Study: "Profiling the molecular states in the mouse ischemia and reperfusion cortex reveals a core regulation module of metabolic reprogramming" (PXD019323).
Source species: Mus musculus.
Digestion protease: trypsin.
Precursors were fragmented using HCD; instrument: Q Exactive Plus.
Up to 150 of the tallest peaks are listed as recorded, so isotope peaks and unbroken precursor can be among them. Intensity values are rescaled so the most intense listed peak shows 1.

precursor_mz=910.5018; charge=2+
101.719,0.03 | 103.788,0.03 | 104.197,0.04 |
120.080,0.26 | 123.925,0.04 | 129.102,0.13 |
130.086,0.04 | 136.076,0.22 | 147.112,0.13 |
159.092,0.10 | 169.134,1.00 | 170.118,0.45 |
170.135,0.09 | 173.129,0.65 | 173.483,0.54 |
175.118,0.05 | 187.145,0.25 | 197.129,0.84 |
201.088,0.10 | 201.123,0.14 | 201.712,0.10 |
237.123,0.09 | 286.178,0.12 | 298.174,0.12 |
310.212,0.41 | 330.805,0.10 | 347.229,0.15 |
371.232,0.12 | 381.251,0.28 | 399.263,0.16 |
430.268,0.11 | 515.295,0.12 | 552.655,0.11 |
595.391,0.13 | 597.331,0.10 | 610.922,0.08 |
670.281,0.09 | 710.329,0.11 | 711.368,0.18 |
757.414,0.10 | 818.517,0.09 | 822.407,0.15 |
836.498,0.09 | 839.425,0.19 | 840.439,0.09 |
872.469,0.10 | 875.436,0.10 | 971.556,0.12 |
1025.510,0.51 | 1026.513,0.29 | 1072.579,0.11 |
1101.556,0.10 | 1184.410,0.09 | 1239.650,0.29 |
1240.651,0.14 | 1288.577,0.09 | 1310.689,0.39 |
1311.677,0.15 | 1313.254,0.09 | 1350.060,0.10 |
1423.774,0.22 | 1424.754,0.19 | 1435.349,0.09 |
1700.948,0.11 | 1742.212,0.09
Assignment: SIPVLAK[hydroxyisobutyryl]WQNSYSIK
Match confidence: 90%
Alternative assignments: -
Modified residues: hydroxyisobutyrylation on K7; Monoisotopic mass: 1818.9880 Da; Precursor mass error: +0.6 ppm; Explained intensity: 42%; Bond coverage: 11 of 14; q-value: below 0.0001; Taxon: Mus musculus; Precursor neutral mass: 1818.989 Da; Stretches of unproven order: S1-I2, L5-A6, S13-I14
Labelled peaks: [(129.102, "y1-H2O"), (130.086, "y1-NH3"), (136.076, "imm(Y)"), (147.112, "y1"), (159.092, "imm(W)"), (173.129, "a2"), (201.123, "b2"), (298.174, "b3"), (310.212, "internal IPV"), (347.229, "y3"), (381.251, "internal PVLA"), (399.263, "internal LAK[hydroxyisobutyryl]"), (597.331, "y5"), (711.368, "y6"), (822.407, "y7-NH3"), (839.425, "y7"), (1025.510, "y8"), (1026.513, "y8+i"), (1239.650, "y9"), (1240.651, "y9+i"), (1310.689, "b11"), (1423.774, "y11")]